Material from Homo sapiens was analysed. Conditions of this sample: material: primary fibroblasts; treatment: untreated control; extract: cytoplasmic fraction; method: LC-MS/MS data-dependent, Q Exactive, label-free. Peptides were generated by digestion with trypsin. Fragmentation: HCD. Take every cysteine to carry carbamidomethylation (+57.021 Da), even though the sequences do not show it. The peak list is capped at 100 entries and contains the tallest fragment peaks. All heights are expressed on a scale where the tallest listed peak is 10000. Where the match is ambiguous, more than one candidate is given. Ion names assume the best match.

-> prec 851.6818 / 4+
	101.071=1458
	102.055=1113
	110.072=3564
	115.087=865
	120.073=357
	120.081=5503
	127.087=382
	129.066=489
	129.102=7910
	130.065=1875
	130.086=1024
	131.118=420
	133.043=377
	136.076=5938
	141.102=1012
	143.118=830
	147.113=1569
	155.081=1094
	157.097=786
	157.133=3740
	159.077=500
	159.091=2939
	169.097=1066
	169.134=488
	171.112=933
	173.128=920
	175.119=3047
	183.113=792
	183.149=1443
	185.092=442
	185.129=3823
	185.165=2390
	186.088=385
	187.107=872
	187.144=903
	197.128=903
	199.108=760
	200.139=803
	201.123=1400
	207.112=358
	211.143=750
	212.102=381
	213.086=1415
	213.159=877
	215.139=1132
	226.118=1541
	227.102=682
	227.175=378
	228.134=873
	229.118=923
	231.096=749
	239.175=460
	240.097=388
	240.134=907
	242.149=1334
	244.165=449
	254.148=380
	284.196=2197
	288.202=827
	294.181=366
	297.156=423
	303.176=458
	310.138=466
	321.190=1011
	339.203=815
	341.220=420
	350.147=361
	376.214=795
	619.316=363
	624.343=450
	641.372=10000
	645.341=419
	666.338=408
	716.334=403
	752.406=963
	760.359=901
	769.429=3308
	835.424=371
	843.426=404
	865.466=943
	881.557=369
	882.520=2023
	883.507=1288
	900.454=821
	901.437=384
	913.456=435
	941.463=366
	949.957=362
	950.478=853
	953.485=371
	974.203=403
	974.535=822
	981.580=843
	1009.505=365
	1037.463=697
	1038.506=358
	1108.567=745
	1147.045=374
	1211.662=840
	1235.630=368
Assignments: y1 +R (175.119) | y2 +Q (303.176) | y5 +PLQ (641.372) | y5^2 (321.190) | y6 +Q (769.429) | y7 +L (882.520) | y8 +V (981.580) | y10 +TE (1211.662) | b2 +AL (185.129) | b3 +V (284.196) | y5-17 (624.343) | y6-17 (752.406) | y14-17^2 (900.454) | b17-18^2 (913.456) | a2 (157.133) | internal-LG-28 (143.118) | internal-LG (171.112) | internal-PL-28 (183.149) | internal-LV-28 (185.165) | internal-EV-28 (201.123) | internal-PL (211.143) | internal-TE-18 (213.086) | internal-LV (213.159) | internal-QP (226.118) | internal-LGG (228.134) | internal-EV (229.118) | internal-TE (231.096) | internal-LQ (242.149) | internal-LQP (339.203) | internal-VLQ (341.220) | internal-YW (350.147) | immonium Q (101.071) | immonium E (102.055) | immonium H (110.072) | immonium F (120.081) | immonium Y (136.076) | immonium W (159.091)
Best candidate: ALVLGGFAHM(ox)DTETKQQYWTEVLQPLQQR
Assignment confidence: 0.90
Mods: oxidation on M10
Formula: C152H235N41O46S
Theoretical neutral mass: 3402.7031 Da
Protein: Exportin-4 (XPO4, Q9C0E2)
Protein positions: 754-782
Measured neutral mass: 3402.698 Da
Order not shown by the fragments: A1-L2, L4-W19, T20-E21, P25-Q27